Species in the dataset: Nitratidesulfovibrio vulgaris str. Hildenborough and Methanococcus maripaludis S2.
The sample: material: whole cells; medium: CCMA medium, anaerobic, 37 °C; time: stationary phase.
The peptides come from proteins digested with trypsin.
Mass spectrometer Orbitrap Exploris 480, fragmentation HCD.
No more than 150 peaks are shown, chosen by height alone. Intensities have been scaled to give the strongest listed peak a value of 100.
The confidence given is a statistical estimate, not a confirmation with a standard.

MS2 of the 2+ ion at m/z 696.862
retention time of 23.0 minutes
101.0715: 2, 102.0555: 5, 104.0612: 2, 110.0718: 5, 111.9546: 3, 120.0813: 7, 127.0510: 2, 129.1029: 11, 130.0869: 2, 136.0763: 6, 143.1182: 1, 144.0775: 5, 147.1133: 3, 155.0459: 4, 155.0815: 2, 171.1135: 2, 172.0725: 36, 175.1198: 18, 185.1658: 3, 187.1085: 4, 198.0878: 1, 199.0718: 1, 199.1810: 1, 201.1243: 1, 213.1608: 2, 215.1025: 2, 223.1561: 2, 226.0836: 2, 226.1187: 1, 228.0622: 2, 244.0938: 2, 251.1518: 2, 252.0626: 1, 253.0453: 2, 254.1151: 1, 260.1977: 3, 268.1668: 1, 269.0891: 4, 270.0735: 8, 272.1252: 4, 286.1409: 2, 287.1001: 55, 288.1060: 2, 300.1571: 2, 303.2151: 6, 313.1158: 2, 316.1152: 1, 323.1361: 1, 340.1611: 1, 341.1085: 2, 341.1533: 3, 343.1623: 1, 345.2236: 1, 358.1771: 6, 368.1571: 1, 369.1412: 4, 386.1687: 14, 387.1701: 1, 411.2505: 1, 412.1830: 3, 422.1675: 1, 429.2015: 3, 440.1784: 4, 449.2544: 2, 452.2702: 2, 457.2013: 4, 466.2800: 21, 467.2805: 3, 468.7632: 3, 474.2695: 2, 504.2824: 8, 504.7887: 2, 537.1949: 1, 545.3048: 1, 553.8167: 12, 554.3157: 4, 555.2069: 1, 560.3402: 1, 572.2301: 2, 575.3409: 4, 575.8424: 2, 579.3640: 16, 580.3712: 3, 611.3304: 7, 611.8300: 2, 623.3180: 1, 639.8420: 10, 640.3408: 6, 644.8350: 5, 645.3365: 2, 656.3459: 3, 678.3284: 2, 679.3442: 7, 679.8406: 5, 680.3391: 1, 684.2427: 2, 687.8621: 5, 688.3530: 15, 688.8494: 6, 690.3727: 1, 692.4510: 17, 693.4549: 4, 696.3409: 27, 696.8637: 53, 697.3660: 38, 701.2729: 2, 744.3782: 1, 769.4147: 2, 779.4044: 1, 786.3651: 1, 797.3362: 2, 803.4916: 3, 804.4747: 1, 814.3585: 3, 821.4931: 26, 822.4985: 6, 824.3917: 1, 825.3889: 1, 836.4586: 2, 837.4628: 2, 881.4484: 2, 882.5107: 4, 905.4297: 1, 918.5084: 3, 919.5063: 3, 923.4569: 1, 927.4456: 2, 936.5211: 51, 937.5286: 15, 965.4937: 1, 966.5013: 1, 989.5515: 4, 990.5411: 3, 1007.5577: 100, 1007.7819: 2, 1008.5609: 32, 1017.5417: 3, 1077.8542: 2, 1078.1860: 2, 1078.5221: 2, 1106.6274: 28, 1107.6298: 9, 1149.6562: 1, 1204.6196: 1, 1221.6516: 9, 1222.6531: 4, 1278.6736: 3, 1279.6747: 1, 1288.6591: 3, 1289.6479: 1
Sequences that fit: {"NGDVADELIYKR": "99%"}
Elemental formula: C60H97N17O21; Species: Methanococcus maripaludis; Observed mass: 1391.709 Da; Order taken from the database: none
Interpreted peaks: immonium E (102.0555), immonium Y (136.0763), int(VA-CO) (143.1182), a2 (144.0775), b2-NH3 (155.0459), int(VA) (171.1135), b2 (172.0725), y1 (175.1198), int(DV-CO) (187.1085), int(DV) (215.1025), b3-H2O (269.0891), b3-NH3 (270.0735), int(GDV) (272.1252), int(DVA) (286.1409), b3 (287.1001), b3 isotope (288.1060), y2 (303.2151), int(ADE) (316.1152), int(GDVA) (343.1623), b4-H2O (368.1571), b4-NH3 (369.1412), b4 (386.1687), b4 isotope (387.1701), y6 2+ (411.2505), int(ADEL) (429.2015), b5-NH3 (440.1784), y3-NH3 (449.2544), b5 (457.2013), y3 (466.2800), y3 isotope (467.2805), y7 2+ (468.7632), y8 2+ (504.2824), y8 2+ isotope (504.7887), y9-NH3 2+ (545.3048), y9 2+ (553.8167), y9 2+ isotope (554.3157), b6-NH3 (555.2069), b6 (572.2301), y4 (579.3640), y4 isotope (580.3712), y10 2+ (611.3304), y10 2+ isotope (611.8300), y11 2+ (639.8420), y11 2+ isotope (640.3408), precursor-H2O 2+ (687.8621), precursor-NH3 2+ (688.3530), precursor-NH3 2+ isotope (688.8494), y5 (692.4510), y5 isotope (693.4549), precursor 2+ (696.8637), precursor 2+ isotope (697.3660), b7 (701.2729), a8 (786.3651), b8-NH3 (797.3362), b8 (814.3585), y6 (821.4931), y6 isotope (822.4985), y7-H2O (918.5084), y7-H2O isotope (919.5063), b9 (927.4456), y7 (936.5211), y7 isotope (937.5286), y8-H2O (989.5515), y8 (1007.5577), y8 isotope (1008.5609), y9 (1106.6274), y9 isotope (1107.6298), y10-NH3 (1204.6196), y10 (1221.6516), y10 isotope (1222.6531), y11 (1278.6736), y11 isotope (1279.6747)